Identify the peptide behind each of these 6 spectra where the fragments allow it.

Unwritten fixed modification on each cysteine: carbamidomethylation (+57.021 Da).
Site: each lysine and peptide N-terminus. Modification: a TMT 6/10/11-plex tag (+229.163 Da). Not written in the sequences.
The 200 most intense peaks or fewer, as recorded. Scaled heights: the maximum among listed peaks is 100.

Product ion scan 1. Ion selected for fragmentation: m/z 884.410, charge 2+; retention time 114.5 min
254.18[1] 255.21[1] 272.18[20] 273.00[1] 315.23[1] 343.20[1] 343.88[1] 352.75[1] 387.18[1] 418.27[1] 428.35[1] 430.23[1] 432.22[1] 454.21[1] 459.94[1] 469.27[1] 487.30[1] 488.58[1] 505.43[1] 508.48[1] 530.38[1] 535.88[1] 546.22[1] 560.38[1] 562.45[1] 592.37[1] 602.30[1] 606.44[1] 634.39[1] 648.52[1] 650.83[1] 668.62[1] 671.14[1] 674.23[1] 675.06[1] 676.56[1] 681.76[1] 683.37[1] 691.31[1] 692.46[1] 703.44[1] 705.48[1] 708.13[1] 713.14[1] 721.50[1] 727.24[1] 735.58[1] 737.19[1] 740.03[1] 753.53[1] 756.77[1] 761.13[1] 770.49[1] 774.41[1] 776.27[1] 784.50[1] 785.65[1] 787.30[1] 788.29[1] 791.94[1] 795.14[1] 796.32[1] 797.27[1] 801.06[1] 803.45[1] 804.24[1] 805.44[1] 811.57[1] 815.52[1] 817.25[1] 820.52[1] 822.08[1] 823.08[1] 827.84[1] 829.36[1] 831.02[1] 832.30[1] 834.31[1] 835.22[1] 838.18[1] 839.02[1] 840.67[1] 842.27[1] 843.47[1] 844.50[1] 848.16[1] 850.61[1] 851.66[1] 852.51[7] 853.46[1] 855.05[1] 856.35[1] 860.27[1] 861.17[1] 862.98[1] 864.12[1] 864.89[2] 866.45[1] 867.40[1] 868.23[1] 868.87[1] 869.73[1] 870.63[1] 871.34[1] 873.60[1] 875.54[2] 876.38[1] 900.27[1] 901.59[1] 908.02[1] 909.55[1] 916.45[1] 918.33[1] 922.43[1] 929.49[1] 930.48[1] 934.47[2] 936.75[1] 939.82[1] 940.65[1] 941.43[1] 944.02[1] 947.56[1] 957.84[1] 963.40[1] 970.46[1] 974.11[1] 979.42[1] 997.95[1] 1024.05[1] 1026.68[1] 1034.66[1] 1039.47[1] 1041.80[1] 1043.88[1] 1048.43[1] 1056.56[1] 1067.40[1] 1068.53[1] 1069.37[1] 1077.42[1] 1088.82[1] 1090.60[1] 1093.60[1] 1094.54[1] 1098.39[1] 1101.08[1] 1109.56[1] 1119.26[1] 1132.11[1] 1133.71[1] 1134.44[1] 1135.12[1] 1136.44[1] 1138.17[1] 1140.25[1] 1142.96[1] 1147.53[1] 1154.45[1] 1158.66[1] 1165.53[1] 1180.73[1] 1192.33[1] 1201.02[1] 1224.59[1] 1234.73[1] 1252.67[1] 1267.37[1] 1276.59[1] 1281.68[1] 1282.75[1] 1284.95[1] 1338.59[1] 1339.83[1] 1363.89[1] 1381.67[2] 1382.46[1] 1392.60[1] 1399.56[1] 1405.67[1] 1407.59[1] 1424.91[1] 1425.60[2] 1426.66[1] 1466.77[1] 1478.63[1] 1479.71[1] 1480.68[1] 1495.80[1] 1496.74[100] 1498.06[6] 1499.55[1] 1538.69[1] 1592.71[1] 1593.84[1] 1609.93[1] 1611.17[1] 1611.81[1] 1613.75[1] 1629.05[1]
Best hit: ISGFGNECASEDPR (0.90)
Intensity explained: 66%; Precursor neutral mass: 1766.805 Da
Peak annotations: 272.18 y2; 875.54 p-H2O++; 1381.67 b11; 1425.60 y13; 1426.66 y13 M+1; 1496.74 b12

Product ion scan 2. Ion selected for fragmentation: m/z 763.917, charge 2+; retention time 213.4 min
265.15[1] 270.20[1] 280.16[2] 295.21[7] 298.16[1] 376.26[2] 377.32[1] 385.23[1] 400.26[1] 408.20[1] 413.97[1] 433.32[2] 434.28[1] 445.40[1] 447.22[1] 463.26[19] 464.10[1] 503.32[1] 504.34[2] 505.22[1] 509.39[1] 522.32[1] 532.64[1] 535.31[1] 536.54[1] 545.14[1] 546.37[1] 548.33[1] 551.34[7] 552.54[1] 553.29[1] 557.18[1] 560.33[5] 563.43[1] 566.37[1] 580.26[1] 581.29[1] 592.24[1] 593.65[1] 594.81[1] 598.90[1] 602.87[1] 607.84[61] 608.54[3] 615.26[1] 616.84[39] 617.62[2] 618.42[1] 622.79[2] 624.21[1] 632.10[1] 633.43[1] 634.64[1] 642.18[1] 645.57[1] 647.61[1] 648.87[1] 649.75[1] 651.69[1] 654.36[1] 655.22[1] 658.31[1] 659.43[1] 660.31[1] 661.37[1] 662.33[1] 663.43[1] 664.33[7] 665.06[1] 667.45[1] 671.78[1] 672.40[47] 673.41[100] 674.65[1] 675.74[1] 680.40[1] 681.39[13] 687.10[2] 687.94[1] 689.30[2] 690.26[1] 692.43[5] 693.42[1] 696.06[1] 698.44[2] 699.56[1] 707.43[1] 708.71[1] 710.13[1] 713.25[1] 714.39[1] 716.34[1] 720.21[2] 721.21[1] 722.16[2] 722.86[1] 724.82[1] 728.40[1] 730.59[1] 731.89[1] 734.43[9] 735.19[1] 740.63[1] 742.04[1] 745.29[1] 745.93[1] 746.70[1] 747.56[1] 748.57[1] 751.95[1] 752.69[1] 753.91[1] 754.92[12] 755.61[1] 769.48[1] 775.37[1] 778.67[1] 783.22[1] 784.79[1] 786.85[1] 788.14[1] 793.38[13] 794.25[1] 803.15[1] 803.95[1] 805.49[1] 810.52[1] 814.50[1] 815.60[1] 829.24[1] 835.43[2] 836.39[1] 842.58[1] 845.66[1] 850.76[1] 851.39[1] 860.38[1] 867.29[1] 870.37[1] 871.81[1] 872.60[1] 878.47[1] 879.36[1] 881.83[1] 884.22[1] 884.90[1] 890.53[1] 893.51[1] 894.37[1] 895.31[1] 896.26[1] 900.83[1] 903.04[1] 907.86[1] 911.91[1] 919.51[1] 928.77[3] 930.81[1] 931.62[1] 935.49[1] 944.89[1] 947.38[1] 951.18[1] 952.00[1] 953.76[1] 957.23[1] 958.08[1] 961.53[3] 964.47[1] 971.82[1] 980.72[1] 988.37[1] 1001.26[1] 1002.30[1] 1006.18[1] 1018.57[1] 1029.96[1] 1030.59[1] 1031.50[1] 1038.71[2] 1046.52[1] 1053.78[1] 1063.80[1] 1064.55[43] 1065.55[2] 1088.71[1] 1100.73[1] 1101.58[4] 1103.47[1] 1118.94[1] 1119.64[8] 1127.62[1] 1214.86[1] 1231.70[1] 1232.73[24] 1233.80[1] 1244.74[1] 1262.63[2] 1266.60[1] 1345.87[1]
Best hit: GIYETPAGTILY (0.90)
Intensity explained: 17%; Protein match: Argininosuccinate synthase (Ass1, P09034); Protein positions: 280-291; Precursor neutral mass: 1525.819 Da
Peak annotations: 295.21 y2; 664.33 a4; 692.43 b4; 693.42 b4 M+1; 734.43 y7; 754.92 p-H2O++; 793.38 b5; 794.25 b5 M+1; 961.53 b7; 1101.58 b9-H2O; 1119.64 b9; 1232.73 b10; 1233.80 b10 M+1

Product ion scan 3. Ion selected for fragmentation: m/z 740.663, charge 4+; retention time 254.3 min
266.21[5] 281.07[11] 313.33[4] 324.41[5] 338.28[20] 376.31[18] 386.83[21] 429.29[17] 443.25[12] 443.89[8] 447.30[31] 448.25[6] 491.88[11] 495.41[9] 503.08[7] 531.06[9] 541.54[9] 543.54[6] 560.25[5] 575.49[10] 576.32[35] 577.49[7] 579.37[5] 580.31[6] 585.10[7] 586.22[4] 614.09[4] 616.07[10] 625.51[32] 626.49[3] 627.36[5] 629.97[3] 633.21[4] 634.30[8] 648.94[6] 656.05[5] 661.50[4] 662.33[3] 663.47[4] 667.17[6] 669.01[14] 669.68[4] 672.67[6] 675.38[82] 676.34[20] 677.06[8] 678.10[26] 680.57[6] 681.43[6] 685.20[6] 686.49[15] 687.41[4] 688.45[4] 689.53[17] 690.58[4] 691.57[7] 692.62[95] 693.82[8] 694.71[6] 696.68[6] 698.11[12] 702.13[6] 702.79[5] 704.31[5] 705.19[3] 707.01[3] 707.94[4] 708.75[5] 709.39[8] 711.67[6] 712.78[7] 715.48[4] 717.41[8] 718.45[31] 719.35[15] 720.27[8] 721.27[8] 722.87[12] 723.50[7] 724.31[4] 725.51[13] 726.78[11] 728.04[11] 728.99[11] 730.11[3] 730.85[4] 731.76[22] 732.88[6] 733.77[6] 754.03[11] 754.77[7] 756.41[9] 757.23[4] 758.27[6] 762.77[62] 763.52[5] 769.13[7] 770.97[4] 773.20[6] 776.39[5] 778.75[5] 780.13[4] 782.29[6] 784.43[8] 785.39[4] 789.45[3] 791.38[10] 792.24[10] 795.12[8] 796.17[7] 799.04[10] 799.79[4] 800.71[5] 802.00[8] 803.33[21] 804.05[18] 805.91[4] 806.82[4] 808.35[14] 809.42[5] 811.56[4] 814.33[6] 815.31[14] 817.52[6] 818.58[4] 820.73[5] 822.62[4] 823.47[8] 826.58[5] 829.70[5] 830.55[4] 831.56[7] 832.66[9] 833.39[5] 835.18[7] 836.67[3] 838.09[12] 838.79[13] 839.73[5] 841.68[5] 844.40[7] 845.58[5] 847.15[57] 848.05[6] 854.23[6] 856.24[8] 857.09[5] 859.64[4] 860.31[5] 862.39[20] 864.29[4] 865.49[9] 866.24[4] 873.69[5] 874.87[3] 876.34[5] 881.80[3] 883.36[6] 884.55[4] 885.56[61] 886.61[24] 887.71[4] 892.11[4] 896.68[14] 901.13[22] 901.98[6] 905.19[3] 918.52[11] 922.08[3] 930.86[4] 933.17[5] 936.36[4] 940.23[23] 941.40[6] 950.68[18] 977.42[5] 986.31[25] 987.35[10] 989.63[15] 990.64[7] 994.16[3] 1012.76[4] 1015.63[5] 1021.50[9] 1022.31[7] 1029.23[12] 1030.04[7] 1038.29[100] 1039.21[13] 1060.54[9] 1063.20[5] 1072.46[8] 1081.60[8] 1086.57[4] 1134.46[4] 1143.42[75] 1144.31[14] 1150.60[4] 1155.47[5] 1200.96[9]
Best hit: none found
Precursor neutral mass: 2958.623 Da

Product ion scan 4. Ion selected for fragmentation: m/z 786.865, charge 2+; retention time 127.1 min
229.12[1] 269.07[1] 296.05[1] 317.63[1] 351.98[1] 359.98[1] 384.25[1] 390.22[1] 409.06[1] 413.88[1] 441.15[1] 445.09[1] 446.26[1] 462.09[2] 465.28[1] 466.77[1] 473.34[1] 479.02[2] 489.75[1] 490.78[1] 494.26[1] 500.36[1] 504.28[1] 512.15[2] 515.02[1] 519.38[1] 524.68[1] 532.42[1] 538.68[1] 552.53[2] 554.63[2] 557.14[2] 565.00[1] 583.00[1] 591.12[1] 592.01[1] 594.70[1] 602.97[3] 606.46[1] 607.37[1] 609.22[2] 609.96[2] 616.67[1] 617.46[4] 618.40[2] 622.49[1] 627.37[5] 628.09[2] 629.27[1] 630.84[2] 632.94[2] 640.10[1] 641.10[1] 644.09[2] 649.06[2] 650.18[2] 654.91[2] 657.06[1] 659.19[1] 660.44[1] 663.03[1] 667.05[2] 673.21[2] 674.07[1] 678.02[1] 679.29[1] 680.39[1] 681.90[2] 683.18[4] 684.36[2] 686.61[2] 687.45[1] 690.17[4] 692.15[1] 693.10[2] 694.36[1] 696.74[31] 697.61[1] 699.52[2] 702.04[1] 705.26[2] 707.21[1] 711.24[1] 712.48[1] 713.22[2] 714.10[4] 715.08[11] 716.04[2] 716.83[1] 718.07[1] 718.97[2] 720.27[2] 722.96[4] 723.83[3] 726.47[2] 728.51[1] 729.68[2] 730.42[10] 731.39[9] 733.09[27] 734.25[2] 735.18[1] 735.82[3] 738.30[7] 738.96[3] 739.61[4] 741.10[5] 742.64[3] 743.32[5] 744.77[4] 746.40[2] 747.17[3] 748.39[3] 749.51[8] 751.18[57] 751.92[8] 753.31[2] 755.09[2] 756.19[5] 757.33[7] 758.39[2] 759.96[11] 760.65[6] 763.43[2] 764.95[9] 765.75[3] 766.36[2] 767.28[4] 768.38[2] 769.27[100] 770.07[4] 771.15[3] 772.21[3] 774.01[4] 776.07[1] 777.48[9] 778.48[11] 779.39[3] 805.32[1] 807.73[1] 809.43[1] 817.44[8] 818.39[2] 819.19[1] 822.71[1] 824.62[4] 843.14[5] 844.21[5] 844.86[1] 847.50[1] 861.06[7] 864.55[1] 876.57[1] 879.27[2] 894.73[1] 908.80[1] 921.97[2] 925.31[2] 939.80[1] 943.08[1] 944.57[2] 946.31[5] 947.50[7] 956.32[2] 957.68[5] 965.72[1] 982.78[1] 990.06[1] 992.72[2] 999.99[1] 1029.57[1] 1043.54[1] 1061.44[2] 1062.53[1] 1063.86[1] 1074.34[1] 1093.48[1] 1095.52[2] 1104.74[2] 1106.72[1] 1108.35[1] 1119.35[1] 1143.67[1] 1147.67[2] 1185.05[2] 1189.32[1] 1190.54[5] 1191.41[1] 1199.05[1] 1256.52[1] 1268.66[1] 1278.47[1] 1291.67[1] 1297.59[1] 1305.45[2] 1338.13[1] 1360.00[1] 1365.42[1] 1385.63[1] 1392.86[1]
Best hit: SSNVLSEDQDSY (0.40)
Precursor neutral mass: 1571.715 Da
Peak annotations: 617.46 b4; 627.37 y5; 730.42 b5; 738.30 y6-H2O; 756.19 y6; 777.48 p-H2O++; 817.44 b6; 818.39 b6 M+1; 843.14 y7; 956.32 y8

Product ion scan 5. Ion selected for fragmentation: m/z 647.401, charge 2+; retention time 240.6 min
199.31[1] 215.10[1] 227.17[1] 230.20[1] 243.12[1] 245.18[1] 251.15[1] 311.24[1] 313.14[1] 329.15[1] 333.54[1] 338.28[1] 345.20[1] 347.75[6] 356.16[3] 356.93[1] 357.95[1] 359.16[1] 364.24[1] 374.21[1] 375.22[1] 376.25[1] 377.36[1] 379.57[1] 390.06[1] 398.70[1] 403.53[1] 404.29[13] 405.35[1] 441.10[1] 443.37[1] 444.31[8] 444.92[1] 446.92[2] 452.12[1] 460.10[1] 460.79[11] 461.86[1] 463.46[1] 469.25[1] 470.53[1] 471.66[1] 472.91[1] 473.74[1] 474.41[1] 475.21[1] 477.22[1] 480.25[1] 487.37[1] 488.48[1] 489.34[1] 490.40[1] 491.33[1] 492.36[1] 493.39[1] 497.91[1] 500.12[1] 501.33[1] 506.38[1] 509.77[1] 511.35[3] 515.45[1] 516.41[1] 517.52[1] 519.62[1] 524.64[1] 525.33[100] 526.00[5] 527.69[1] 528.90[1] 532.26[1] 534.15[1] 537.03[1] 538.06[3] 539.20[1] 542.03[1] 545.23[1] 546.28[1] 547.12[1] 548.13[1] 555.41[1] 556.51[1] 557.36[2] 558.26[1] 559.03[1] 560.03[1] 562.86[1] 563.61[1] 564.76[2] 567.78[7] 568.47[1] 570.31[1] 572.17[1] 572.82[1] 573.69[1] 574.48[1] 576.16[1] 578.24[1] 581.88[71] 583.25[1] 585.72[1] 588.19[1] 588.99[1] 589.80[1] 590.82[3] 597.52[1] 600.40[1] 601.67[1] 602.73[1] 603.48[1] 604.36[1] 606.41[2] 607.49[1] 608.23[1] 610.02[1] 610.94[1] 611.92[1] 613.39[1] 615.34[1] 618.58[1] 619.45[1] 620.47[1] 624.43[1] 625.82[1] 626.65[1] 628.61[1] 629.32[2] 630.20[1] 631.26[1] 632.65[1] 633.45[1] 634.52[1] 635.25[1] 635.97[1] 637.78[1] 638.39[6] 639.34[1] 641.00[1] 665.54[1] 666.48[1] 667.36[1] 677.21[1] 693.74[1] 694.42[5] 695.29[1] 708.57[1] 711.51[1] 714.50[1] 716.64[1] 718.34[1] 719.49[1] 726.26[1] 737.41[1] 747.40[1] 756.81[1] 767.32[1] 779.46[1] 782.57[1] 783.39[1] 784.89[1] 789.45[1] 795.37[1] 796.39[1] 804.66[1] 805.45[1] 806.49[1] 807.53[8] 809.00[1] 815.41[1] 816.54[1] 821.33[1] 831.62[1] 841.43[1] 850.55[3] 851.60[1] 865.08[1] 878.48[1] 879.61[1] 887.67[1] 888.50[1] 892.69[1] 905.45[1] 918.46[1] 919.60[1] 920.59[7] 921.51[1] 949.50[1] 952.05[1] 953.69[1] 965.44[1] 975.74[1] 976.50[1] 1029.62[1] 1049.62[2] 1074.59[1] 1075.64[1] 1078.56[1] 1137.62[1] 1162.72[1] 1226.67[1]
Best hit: VDIHLLELL (0.99)
Intensity explained: 74%; Precursor neutral mass: 1292.787 Da
Peak annotations: 347.75 b4++; 356.16 y3-H2O; 404.29 b5++; 444.31 b2; 460.79 b6++; 525.33 b7++; 581.88 b8++; 638.39 p-H2O++; 694.42 b4; 695.29 b4 M+1; 807.53 b5; 850.55 y7; 851.60 y7 M+1; 920.59 b6; 921.51 b6 M+1

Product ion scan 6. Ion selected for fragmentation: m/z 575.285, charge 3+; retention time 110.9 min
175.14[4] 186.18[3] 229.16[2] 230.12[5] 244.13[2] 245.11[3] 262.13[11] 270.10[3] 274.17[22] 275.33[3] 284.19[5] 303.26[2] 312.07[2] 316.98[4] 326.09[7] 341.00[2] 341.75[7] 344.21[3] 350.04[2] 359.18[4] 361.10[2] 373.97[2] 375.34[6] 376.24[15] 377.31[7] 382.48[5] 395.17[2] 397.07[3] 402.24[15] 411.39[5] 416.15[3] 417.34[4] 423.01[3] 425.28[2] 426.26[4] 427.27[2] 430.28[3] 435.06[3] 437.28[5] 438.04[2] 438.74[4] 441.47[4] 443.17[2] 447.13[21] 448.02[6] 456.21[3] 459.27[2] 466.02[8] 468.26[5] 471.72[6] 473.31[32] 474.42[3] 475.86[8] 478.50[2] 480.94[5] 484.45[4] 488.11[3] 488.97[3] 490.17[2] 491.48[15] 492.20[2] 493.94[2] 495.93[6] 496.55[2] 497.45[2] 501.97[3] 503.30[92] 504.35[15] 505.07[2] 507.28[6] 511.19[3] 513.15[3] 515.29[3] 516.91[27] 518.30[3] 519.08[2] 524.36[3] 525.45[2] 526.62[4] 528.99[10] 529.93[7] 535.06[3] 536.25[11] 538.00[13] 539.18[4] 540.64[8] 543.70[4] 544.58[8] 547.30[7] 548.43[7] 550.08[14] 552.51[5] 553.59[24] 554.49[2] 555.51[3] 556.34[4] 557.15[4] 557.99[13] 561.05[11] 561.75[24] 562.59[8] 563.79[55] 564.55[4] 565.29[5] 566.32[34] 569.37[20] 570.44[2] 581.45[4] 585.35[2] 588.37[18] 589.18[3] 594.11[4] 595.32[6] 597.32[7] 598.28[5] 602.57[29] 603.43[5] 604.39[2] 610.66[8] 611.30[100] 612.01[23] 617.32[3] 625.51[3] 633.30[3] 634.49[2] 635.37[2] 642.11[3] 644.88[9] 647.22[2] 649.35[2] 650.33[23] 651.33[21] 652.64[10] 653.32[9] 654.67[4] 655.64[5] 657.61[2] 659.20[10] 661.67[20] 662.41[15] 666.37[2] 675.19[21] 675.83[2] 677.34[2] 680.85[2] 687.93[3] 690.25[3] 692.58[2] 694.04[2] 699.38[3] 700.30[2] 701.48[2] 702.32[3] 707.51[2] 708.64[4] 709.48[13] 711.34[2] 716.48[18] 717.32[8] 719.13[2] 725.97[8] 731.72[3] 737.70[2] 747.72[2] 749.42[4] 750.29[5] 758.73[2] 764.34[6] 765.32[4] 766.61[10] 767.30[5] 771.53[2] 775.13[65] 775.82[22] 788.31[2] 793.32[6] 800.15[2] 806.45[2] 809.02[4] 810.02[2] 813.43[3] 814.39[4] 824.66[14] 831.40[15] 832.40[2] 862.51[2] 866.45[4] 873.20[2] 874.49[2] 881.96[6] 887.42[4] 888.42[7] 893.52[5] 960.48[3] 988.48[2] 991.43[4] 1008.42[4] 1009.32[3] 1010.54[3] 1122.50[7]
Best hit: FN[+0.9840]SANEDNVTQVR (0.70) or FNSAN[+0.9840]EDNVTQVR (0.20)
Too few site-determining ions to place the modification firmly.
Protein match: Catalase (Cat, P04762); Protein positions: 432-444; Precursor neutral mass: 1722.833 Da
Peak annotations (best match): 175.14 y1; 274.17 y2; 402.24 y3; 447.13 b6++; 503.30 y4; 504.35 y4 M+1; 538.00 y9++; 561.75 b8++; 569.37 p-H2O+++; 611.30 b9++; 650.33 b4; 661.67 b10++; 716.48 y6; 717.32 y6 M+1; 764.34 b5; 765.32 b5 M+1; 766.61 b12-H2O++; 775.13 b12++; 831.40 y7; 832.40 y7 M+1; 893.52 b6; 960.48 y8; 1008.42 b7; 1009.32 b7 M+1; 1122.50 b8

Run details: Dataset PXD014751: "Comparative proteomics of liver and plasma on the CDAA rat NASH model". The sample under study is from Rattus norvegicus. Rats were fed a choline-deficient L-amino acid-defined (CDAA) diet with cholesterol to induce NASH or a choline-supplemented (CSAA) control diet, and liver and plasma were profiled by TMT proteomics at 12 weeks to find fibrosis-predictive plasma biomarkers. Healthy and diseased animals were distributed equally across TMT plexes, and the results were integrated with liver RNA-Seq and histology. Sample details: strain: Han Wistar (RjHan:WI); time: 12 weeks on diet; diet: CDAA and CSAA animals mixed in one TMT plex. Enzymatic digestion was performed using trypsin. Mass spectrometer: Orbitrap Fusion Lumos. Fragmentation method: CID. Expect fragment mass errors of up to 0.5 m/z.